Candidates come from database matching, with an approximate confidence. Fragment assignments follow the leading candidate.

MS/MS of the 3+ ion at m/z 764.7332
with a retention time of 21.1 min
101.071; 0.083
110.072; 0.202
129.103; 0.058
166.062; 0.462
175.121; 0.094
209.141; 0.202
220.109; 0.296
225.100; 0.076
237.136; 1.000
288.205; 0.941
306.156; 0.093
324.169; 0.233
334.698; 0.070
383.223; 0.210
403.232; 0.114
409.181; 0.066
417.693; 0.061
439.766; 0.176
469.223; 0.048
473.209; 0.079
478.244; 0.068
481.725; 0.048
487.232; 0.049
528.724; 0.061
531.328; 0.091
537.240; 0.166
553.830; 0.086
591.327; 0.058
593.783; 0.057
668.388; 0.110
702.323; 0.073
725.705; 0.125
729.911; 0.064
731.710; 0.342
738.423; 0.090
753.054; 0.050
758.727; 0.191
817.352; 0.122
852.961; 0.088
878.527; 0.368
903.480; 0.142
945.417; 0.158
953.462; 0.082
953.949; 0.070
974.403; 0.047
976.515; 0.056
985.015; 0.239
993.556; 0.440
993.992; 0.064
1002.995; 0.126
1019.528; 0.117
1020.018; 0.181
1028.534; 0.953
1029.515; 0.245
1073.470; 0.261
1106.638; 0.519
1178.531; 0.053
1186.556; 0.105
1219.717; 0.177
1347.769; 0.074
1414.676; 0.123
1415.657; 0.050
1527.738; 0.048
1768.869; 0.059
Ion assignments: 175.121: y1, 288.205: y2, 403.232: y3, 531.328: y4, 668.388: y5, 334.698: y5^2, 383.223: y6^2, 878.527: y7, 439.766: y7^2, 993.556: y8, 1106.638: y9, 553.830: y9^2, 1219.717: y10, 1347.769: y11, 738.423: y12^2, 852.961: y14^2, 903.480: y15^2, 985.015: y16^2, 1028.534: y17^2, 731.710: y18^3, 237.136: b2, 324.169: b3, 487.232: b4, 702.323: b6, 817.352: b7, 409.181: b7^2, 945.417: b8, 473.209: b8^2, 1073.470: b9, 537.240: b9^2, 1186.556: b10, 593.783: b10^2, 1414.676: b12, 1527.738: b13, 1002.995: b17^2, 729.911: y12-17^2, 1019.528: y17-18^2, 1020.018: y17-17^2, 306.156: b3-18, 469.223: b4-18, 528.724: b9-17^2, 993.992: b17-18^2, 209.141: a2, 758.727: precursor-18^3, 225.100: internal HS, 478.244: internal PHKD, 591.327: internal PHKDL, 101.071: Imm-Q, 110.072: Imm-H
Leading candidate: VHSYTNDQQILDLPHKDLR
Est. probability: 99%
Modifications: none
Formula: C100H158N30O32
Calculated mass: 2291.1658 Da
Precursor error: +5.2 ppm
Bonds covered: 18 of 18
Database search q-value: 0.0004
Specificity: one end was not made by the enzyme

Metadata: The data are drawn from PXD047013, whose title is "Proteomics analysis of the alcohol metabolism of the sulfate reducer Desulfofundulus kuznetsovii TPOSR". Organism of origin: Desulfofundulus sp. TPOSR. Digestion of the proteins employed trypsin. Measured on Orbitrap Exploris 480 (HCD).